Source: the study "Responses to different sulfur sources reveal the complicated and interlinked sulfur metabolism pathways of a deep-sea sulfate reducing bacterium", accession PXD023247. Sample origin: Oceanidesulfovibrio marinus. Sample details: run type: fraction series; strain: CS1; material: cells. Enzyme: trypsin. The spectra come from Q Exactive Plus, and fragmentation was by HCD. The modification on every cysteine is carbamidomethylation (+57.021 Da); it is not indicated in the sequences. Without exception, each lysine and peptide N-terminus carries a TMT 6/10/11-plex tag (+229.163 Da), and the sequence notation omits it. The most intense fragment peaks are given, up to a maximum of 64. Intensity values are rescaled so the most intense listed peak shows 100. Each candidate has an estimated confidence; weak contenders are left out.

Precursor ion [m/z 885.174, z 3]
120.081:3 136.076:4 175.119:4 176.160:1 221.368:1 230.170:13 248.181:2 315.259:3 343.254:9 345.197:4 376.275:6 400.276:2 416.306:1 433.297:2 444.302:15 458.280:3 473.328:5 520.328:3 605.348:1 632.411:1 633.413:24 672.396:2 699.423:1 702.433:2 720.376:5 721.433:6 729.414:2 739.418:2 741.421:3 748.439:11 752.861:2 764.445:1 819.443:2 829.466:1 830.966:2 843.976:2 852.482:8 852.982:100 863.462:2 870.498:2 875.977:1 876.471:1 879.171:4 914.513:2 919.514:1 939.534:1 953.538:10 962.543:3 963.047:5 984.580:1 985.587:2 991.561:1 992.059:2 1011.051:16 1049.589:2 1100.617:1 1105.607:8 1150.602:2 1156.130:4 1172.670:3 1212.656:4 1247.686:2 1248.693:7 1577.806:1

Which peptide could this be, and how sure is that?
* LTPMGPGISELRPVLDN(+0.98)LSGK [almost certain]

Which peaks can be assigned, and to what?
376.275 y1, 433.297 y2, 520.328 y3, 633.413 y4, 748.439 y5, 863.462 y6, 1172.670 y9, 721.433 y11(2+), 829.466 y13(2+), 914.513 y15(2+), 963.047 y16(2+), 991.561 y17(2+), 1105.607 y19(2+), 1156.130 y20(2+), 343.254 b1, 444.302 b2, 672.396 b4, 729.414 b5, 1212.656 b10, 741.421 b12(2+), 953.538 b16(2+), 1011.051 b17(2+), 830.966 b14-NH3(2+), 315.259 a1, 416.306 a2, 879.171 parent-H2O(3+), 230.170 whole tag, 992.059 y17(2+) iso1

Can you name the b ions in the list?
b1, b2, b4, b5, b10, b12, b16 and b17.

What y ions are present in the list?
y1, y2, y3, y4, y5, y6, y9, y11, y13, y15, y16, y17, y19 and y20.

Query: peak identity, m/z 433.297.
m/z 433.297, ion y2, the last 2 residues (GK), charge 1+.

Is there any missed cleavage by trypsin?
None present.